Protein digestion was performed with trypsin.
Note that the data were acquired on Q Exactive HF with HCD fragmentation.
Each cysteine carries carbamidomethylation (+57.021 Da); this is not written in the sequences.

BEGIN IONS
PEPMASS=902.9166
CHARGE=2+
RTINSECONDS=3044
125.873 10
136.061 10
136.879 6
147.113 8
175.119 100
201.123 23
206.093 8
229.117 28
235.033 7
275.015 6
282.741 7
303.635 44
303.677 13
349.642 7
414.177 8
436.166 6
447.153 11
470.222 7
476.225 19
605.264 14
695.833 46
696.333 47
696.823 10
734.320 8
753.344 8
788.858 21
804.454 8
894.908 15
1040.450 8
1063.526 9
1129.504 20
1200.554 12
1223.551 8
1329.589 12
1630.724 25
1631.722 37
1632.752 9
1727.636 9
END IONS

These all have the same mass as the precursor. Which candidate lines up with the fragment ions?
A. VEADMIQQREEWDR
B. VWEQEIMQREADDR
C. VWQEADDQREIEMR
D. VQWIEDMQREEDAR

A, that is, VEADMIQQREEWDR.

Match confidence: very strong, 99%
Peak identities: y1 (175.119); y3 (476.225); y4 (605.264); y5 (734.320); y10 2+ (695.833); y11 2+ (753.344); y12 2+ (788.858); b2 (229.117); b10 (1200.554); b11 (1329.589); b13 (1630.724); y8-NH3 (1129.504); a2 (201.123); int. EADM (447.153); y10 2+ iso1 (696.333); b13 iso1 (1631.722)